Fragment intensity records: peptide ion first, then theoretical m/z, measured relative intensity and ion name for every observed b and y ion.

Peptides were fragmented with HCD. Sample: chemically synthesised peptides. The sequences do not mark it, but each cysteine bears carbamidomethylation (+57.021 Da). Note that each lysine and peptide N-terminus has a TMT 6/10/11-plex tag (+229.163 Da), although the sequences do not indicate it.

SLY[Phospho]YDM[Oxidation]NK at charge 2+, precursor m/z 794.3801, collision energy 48
317.202[1.000] b(1)
376.276[0.280] y(1)
430.286[0.530] b(2)
490.319[0.170] y(2)
673.316[0.160] b(3)
836.379[0.040] b(4)
951.406[0.100] b(5)

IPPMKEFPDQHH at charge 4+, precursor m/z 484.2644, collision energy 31
156.077[0.170] y(1)
293.136[0.060] y(2)
317.141[0.240] y(5)^2
343.254[0.780] b(1)
390.675[0.030] y(6)^2
421.194[0.060] y(3)
440.307[0.080] b(2)
513.333[0.600] b(5)^2
536.221[0.100] y(4)
577.854[1.000] b(6)^2
633.274[0.500] y(5)
633.825[0.060] y(8)^2
651.388[0.140] b(7)^2
699.345[0.010] y(9)^2
780.342[0.030] y(6)

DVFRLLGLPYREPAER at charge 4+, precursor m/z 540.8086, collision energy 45
175.119[1.000] y(1)
236.629[0.070] y(4)^2
304.162[0.060] y(2)
345.197[0.650] b(1)
374.221[0.320] b(4)^2
375.199[0.180] y(3)
379.201[0.020] y(6)^2
430.763[0.070] b(5)^2
444.266[0.550] b(2)
460.733[0.030] y(7)^2
472.251[0.870] y(4)
487.305[0.080] b(6)^2
509.259[0.200] y(8)^2
515.816[0.740] b(7)^2
520.647[0.080] b(11)^3
563.661[0.050] b(12)^3
565.801[0.030] y(9)^2
572.358[0.510] b(8)^2
591.334[0.200] b(3)
594.312[0.280] y(10)^2
596.012[0.030] b(13)^3
601.294[0.170] y(5)
606.012[0.140] y(15)^3
619.691[0.030] b(14)^3
620.884[0.080] b(9)^2
650.854[0.160] y(11)^2
662.705[0.030] b(15)^3
702.416[0.140] b(10)^2
707.396[0.110] y(12)^2
1030.625[0.040] b(7)
1143.709[0.020] b(8)

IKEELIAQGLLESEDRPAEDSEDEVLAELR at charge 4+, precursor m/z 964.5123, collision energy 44
175.119[0.390] y(1)
288.203[0.430] y(2)
343.254[0.130] b(1)
350.760[0.040] b(2)^2
415.281[0.230] b(3)^2
417.246[0.050] y(3)
479.802[1.000] b(4)^2
488.283[0.070] y(4)
536.344[0.560] b(5)^2
592.886[0.330] b(6)^2
601.367[0.080] y(5)
628.405[0.160] b(7)^2
692.434[0.110] b(8)^2
720.945[0.140] b(9)^2
730.333[0.010] y(19)^3
777.487[0.030] b(10)^2
829.478[0.230] y(7)
864.924[0.070] y(15)^2
898.550[0.010] b(12)^2
922.437[0.020] y(16)^2
944.505[0.070] y(8)
958.597[0.220] b(4)
1071.681[0.150] b(5)
1073.547[0.020] y(9)
1160.579[0.210] y(10)
1184.766[0.060] b(6)
1236.590[0.010] y(22)^2
1255.803[0.040] b(7)
1275.606[0.070] y(11)
1404.649[0.030] y(12)
1475.686[0.030] y(13)
1513.744[0.010] y(27)^2
1572.739[0.110] y(14)

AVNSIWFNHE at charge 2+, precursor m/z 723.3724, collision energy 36
148.060[0.020] y(1)
285.119[0.880] y(2)
301.207[0.220] b(1)
399.162[0.280] y(3)
400.276[0.190] b(2)
514.319[0.190] b(3)
546.231[0.100] y(4)
601.351[0.670] b(4)
649.846[0.060] b(9)^2
714.435[1.000] b(5)
732.310[0.070] y(5)
900.514[0.380] b(6)
1047.583[0.130] b(7)
1161.625[0.140] b(8)

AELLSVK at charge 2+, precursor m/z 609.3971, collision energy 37
301.207[0.400] b(1)
376.276[0.750] y(1)
430.250[1.000] b(2)
475.344[0.290] y(2)
543.334[0.790] b(3)
562.376[0.740] y(3)
656.418[0.620] b(4)
675.460[0.420] y(4)
743.450[0.510] b(5)
788.544[0.270] y(5)
842.518[0.150] b(6)
917.587[0.210] y(6)

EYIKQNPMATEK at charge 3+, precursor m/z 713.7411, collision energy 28
359.213[0.100] b(1)
376.276[0.200] y(1)
453.252[0.100] y(6)^2
496.813[0.100] b(4)^2
560.842[0.200] b(5)^2
606.366[0.200] y(3)
617.863[1.000] b(6)^2
666.390[0.100] b(7)^2
677.403[0.300] y(4)
731.910[0.400] b(8)^2
752.932[0.100] y(9)^2
767.429[0.200] b(9)^2
905.496[0.300] y(6)